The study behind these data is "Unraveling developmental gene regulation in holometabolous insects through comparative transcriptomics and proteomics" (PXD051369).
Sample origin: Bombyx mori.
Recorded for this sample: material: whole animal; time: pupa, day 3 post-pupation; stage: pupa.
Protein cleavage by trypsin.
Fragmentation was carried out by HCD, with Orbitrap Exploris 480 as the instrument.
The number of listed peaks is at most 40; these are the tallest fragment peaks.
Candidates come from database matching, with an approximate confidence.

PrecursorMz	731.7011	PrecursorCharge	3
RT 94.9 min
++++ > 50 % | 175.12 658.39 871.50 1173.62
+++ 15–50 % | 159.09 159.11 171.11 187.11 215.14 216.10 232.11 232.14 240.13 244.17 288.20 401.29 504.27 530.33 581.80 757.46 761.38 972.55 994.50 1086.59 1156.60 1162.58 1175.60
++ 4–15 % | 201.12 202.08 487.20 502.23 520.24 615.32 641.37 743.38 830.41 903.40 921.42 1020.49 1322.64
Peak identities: {"internal VS-CO": 159.11, "y_1": 175.12, "internal VS": 187.11, "internal SN": 202.08, "internal NT": 216.10, "b_2-H2O": 240.13, "y_2": 288.20, "y_3": 401.29, "b_4-H2O": 502.23, "b_4": 520.24, "y_4": 530.33, "b_5-H2O": 615.32, "y_5-NH3": 641.37, "y_5": 658.39, "b_6-H2O": 743.38, "y_6": 757.46, "b_6": 761.38, "y_7": 871.50, "b_7-H2O": 903.40, "b_7": 921.42, "y_8": 972.55, "b_8": 1020.49, "y_9": 1086.59, "y_10-NH3": 1156.60, "y_10": 1173.62}
Ranking:
- EKFDLQC[Carbamidomethyl]VSNTNVQELLR (very likely)
Chemical formula: C93H153N27O32S
Theoretical neutral mass: 2192.0896 Da
Share of listed intensity explained: 71%
Cleavages seen: 13 of 17
Protein: Nucleolar protein 58 (101742458, A0A8R2AP36)
Measured neutral mass: 2192.081 Da